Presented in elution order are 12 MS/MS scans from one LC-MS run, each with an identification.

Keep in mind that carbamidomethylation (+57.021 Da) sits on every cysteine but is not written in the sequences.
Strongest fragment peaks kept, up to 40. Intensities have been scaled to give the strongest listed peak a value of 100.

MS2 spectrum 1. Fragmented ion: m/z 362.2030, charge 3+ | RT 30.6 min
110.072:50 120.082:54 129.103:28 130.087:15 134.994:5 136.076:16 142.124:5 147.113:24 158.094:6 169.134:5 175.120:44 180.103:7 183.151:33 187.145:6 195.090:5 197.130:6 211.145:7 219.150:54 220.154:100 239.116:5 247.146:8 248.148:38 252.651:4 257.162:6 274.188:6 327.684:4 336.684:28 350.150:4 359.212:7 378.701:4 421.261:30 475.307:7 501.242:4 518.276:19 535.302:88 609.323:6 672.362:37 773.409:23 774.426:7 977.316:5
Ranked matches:
- PLTTHNFVR: secure
Modifications: none
From protein: Serine/threonine-protein kinase B-raf (BRAF, P15056)
Observed mass: 1083.587 Da
Ion assignments:
110.072 imm H
120.082 imm F
158.094 y1-NH3
175.120 y1
183.151 a2
211.145 b2
219.150 internal-FV-CO
239.116 internal-TH
247.146 internal-FV
257.162 y2-NH3
274.188 y2
336.684 y5++
421.261 y3
518.276 y4-NH3
535.302 y4
672.362 y5
773.409 y6

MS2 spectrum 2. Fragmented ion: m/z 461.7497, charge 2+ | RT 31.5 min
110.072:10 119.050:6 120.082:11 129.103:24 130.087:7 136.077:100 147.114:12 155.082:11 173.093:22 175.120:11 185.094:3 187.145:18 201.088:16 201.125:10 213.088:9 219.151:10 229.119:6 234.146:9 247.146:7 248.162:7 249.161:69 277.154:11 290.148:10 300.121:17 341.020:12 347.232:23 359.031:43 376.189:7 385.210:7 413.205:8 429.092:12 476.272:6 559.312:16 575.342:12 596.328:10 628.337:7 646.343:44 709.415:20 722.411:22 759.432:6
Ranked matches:
- YLSPDLSK: secure
Modifications: none
Observed mass: 921.485 Da
Ion assignments:
129.103 y1-H2O
130.087 y1-NH3
136.077 imm Y
147.114 y1
185.094 internal-SP
201.125 internal-LS
213.088 internal-PD
229.119 internal-DL
234.146 y2
249.161 a2
277.154 b2
300.121 internal-SPD
347.232 y3
413.205 internal-LSPD
559.312 y5
628.337 y6-H2O
646.343 y6
759.432 y7

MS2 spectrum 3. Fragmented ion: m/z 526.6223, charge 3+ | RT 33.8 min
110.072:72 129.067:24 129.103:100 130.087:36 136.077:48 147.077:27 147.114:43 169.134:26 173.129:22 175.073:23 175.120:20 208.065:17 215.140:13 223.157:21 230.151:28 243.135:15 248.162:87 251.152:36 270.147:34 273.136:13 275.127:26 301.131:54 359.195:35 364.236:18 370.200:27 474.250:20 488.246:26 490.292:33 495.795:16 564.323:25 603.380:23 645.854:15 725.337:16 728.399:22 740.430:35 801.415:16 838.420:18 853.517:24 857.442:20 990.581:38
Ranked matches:
- SSLYHHLHIIETK: secure
Modifications: none
From protein: Serine/threonine-protein kinase B-raf (BRAF, P15056)
Observed mass: 1576.845 Da
Ion assignments:
110.072 imm H
129.103 y1-H2O
130.087 y1-NH3
136.077 imm Y
147.077 a2
147.114 y1
175.073 b2
215.140 internal-IE-CO
223.157 internal-HL-CO
230.151 y2-H2O
243.135 internal-IE
248.162 y2
251.152 internal-HL
270.147 b3-H2O
273.136 internal-YH-CO
275.127 internal-HH
301.131 internal-YH
359.195 y3-H2O
364.236 internal-LHI
488.246 b8++
490.292 y4
495.795 y8++
564.323 y9++
603.380 y5
645.854 y10++
725.337 b6
740.430 y6
838.420 b7
853.517 y7
990.581 y8

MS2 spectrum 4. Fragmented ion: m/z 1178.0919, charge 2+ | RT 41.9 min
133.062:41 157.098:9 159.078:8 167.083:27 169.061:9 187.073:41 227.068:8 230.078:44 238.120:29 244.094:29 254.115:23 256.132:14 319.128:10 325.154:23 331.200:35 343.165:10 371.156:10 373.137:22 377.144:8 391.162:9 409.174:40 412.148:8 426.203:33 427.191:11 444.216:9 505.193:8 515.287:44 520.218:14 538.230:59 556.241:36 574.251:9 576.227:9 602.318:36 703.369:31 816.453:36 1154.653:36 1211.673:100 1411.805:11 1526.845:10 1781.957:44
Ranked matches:
- SGSSPSAPASDSIGPQILTSPSPSK: probable
Modifications: none
From protein: Serine/threonine-protein kinase B-raf (BRAF, P15056)
Observed mass: 2354.169 Da
Ion assignments:
159.078 internal-SA
238.120 internal-PSA-H2O
256.132 internal-PSA
319.128 b4
331.200 y3
343.165 internal-SPSA
371.156 internal-PASD
515.287 y5
556.241 b7-H2O
574.251 b7
602.318 y6
703.369 y7
816.453 y8
1154.653 y11
1211.673 y12
1781.957 y18

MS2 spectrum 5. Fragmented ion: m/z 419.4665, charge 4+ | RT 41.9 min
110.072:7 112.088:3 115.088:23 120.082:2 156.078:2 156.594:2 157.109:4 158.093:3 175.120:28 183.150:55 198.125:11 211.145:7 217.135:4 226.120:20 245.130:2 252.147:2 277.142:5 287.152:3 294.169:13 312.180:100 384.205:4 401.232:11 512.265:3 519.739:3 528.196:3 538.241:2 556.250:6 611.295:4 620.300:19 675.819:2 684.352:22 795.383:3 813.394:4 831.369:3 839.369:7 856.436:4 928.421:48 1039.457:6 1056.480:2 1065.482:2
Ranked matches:
- PIPQPFRPADEDHR: probable
Modifications: none
From protein: Serine/threonine-protein kinase B-raf (BRAF, P15056)
Observed mass: 1673.837 Da
Ion assignments:
110.072 imm H
112.088 imm R-NH3
120.082 imm F
156.594 y2++
157.109 y1-H2O
158.093 y1-NH3
175.120 y1
183.150 a2
198.125 internal-PQ-CO
211.145 b2
217.135 internal-PF-CO
226.120 internal-PQ
245.130 internal-PF
294.169 y2-H2O
312.180 y2
401.232 internal-PFR
528.196 internal-PADED
538.241 y4-H2O
556.250 y4
611.295 y10-H2O++
620.300 y10++
675.819 y11-NH3++
684.352 internal-PFRPAD
839.369 y7

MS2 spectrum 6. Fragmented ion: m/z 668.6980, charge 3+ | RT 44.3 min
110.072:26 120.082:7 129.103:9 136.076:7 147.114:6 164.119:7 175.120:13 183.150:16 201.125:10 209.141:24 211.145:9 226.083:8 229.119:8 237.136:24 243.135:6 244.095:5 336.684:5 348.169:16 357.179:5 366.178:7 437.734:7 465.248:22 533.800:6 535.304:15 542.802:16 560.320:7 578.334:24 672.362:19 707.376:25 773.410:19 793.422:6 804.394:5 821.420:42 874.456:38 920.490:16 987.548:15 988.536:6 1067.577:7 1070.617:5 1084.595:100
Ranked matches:
- HVEVLENVPLTTHNFVR: secure
Modifications: none
From protein: Serine/threonine-protein kinase B-raf (BRAF, P15056)
Observed mass: 2003.072 Da
Ion assignments:
110.072 imm H
120.082 imm F
175.120 y1
183.150 internal-PL-CO
201.125 internal-VE-CO
209.141 a2
211.145 internal-PL
226.083 internal-EN-H2O
229.119 internal-VE
237.136 b2
243.135 internal-LE
244.095 internal-EN
336.684 y5++
348.169 b3-H2O
357.179 internal-LEN
366.178 b3
437.734 y7++
465.248 b4
533.800 y9-H2O++
535.304 y4
542.802 y9++
560.320 b5-H2O
578.334 b5
672.362 y5
707.376 b6
773.410 y6
793.422 a7
804.394 b7-NH3
821.420 b7
874.456 y7
920.490 b8
987.548 y8
1067.577 y9-NH3
1084.595 y9

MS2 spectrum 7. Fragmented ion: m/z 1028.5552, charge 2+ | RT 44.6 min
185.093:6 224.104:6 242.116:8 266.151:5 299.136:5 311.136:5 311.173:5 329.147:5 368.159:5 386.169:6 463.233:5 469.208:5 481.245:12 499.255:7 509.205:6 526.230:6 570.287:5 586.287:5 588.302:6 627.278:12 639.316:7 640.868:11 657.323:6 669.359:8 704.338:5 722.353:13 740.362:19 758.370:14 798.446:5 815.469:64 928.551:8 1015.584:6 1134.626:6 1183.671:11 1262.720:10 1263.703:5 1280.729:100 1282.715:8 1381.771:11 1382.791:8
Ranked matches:
- GSTTGLSATPPASLPGSLTNVK: probable
Modifications: none
From protein: Serine/threonine-protein kinase B-raf (BRAF, P15056)
Observed mass: 2055.096 Da
Ion assignments:
224.104 internal-PGS-H2O
242.116 internal-PGS
266.151 internal-PPA
329.147 b4-H2O
386.169 b5-H2O
499.255 b6-H2O
570.287 internal-PGSLTN
586.287 b7-H2O
640.868 y13++
657.323 b8-H2O
758.370 b9-H2O
798.446 y8-NH3
815.469 y8
928.551 y9
1015.584 y10
1183.671 y12
1262.720 y13-H2O
1263.703 y13-NH3
1280.729 y13
1381.771 y14

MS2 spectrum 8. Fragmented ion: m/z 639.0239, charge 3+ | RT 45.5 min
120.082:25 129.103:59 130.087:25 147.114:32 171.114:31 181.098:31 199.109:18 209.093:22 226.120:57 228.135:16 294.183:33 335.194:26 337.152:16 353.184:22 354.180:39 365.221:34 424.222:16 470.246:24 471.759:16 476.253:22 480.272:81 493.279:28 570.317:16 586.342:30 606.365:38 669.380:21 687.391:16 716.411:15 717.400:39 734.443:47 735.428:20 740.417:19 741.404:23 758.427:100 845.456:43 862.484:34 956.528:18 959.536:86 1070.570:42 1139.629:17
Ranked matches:
- KMLNVTAPTPQQLQAFK: secure
Modifications: none
From protein: Serine/threonine-protein kinase B-raf (BRAF, P15056)
Observed mass: 1914.050 Da
Ion assignments:
120.082 imm F
129.103 y1-H2O
130.087 y1-NH3
147.114 y1
171.114 internal-PT-CO
181.098 internal-PT-H2O
199.109 internal-PT
226.120 internal-PQ
228.135 internal-LN
294.183 y2
335.194 b6-H2O++
354.180 internal-PQQ
365.221 y3
424.222 internal-PTPQ
470.246 b4-NH3
471.759 y8-NH3++
476.253 y4-NH3
480.272 y8++
493.279 y4
570.317 y10-H2O++
586.342 b5
606.365 y5
669.380 b6-H2O
687.391 b6
717.400 y6-NH3
740.417 b7-H2O
741.404 b7-NH3
758.427 b7
845.456 y7-NH3
862.484 y7
956.528 b9
959.536 y8
1139.629 y10-H2O

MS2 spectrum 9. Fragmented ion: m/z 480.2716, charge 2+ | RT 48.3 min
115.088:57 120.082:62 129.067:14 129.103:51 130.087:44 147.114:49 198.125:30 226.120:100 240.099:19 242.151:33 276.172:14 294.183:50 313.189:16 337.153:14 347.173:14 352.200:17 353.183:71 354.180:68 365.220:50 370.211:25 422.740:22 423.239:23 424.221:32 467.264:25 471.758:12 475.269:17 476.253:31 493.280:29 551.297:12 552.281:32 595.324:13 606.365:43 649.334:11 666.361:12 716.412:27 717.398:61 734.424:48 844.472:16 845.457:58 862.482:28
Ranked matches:
- PQQLQAFK: secure
Modifications: none
From protein: Serine/threonine-protein kinase B-raf (BRAF, P15056)
Observed mass: 958.529 Da
Ion assignments:
120.082 imm F
129.103 y1-H2O
130.087 y1-NH3
147.114 y1
198.125 a2
226.120 b2
242.151 internal-QL
276.172 y2-H2O
294.183 y2
313.189 internal-LQA
337.153 b3-NH3
347.173 internal-QAF
354.180 b3
365.220 y3
370.211 internal-QQL
467.264 b4
471.758 precursor-NH3++
475.269 y4-H2O
476.253 y4-NH3
493.280 y4
595.324 b5
606.365 y5
649.334 b6-NH3
666.361 b6
717.398 y6-NH3
734.424 y6
845.457 y7-NH3
862.482 y7

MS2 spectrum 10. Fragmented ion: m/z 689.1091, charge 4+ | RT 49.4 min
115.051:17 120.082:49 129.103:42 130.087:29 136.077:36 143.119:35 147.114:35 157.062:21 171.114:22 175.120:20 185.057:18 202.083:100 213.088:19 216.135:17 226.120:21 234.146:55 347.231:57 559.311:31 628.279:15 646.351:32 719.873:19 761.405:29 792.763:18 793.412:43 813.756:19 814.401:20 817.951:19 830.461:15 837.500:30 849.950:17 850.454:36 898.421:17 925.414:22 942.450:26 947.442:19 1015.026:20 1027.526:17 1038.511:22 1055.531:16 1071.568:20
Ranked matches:
- SNINNRDQIIFM[Oxidation]VGRGYLSPDLSK: probable
Modifications: oxidation on M12
From protein: Serine/threonine-protein kinase B-raf (BRAF, P15056)
Observed mass: 2752.407 Da
Ion assignments:
120.082 imm F
129.103 y1-H2O
130.087 y1-NH3
136.077 imm Y
147.114 y1
185.057 b2-NH3
202.083 b2
213.088 internal-PD
216.135 y2-H2O
234.146 y2
347.231 y3
559.311 y5
646.351 y6
719.873 y13++
793.412 y14++
813.756 y21+++
817.951 y15-CH4SO++
849.950 y15++
925.414 b8-NH3
942.450 b8
1038.511 b9-NH3
1055.531 b9

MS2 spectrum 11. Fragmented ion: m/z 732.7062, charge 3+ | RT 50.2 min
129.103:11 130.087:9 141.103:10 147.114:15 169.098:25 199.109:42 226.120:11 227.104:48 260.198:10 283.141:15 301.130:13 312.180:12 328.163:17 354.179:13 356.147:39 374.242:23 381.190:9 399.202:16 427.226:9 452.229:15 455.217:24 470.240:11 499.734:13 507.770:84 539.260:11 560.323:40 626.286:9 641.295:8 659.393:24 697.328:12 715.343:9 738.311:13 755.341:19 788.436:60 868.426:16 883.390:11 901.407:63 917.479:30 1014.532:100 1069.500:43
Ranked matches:
- AGAGAAASSAADPAIPEEVWNIK: secure
Modifications: none
From protein: Serine/threonine-protein kinase B-raf (BRAF, P15056)
Observed mass: 2195.097 Da
Ion assignments:
129.103 y1-H2O
130.087 y1-NH3
141.103 internal-PA-CO
147.114 y1
169.098 internal-PA
199.109 internal-PE-CO
227.104 internal-PE
260.198 y2
301.130 internal-WN
328.163 b5
356.147 internal-PEE
374.242 y3
381.190 b6-H2O
399.202 b6
452.229 b7-H2O
455.217 internal-PEEV
470.240 b7
507.770 y8++
539.260 b8-H2O
560.323 y4
641.295 internal-PEEVW
659.393 y5
697.328 b10-H2O
715.343 b10
755.341 internal-PEEVWN
788.436 y6
883.390 b12-H2O
901.407 b12
917.479 y7
1014.532 y8
1069.500 b14

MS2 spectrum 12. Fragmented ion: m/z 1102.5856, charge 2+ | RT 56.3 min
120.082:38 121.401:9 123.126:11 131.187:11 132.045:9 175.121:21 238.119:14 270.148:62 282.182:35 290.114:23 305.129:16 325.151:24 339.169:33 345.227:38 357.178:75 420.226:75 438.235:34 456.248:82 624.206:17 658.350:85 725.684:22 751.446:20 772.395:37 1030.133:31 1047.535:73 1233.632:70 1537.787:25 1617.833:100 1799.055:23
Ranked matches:
- SSLSVLPSSLSVFQNPTDVAR: probable
Modifications: none
From protein: Serine/threonine-protein kinase B-raf (BRAF, P15056)
Observed mass: 2203.157 Da
Ion assignments:
120.082 imm F
175.121 y1
270.148 b3-H2O
345.227 y3
357.178 b4-H2O
456.248 b5-H2O
658.350 y6
772.395 y7
1047.535 y9
1233.632 y11
1617.833 y15

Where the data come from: The sample comes from Homo sapiens. MS/MS fragmentation: HCD.